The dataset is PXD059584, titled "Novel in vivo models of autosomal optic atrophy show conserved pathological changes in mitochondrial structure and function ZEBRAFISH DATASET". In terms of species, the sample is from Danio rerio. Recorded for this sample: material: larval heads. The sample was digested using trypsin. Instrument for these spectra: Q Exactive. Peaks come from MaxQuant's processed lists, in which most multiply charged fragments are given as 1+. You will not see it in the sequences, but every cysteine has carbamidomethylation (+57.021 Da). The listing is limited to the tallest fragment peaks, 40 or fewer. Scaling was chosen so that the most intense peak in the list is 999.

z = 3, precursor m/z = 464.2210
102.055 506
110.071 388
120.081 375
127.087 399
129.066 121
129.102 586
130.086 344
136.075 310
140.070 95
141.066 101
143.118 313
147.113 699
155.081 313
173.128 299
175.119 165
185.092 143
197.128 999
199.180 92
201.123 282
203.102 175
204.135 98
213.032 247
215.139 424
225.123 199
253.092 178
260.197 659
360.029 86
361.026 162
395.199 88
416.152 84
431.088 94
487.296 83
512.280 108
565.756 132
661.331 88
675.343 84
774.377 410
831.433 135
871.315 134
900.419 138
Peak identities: y1 +K = 147.113; y2 +I = 260.197; y4 +HD = 512.280; y5 +Y = 675.343; y6²⁺ +N = 395.199; y1-H2O = 129.102; y1-NH3 = 130.086; y7-H2O = 900.419; y9-H2O²⁺ = 565.756; b2-H2O = 225.123; a1 = 102.055; a2 = 215.139; immonium H = 110.071; immonium Y = 136.075
First choice: ELETENYHDIK - very high, 99%
Mods: none | Formula: C60H91N15O23 | Calculated mass: 1389.6412 Da | Precursor mass error: -0.0 ppm | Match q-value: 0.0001 | Species: Danio rerio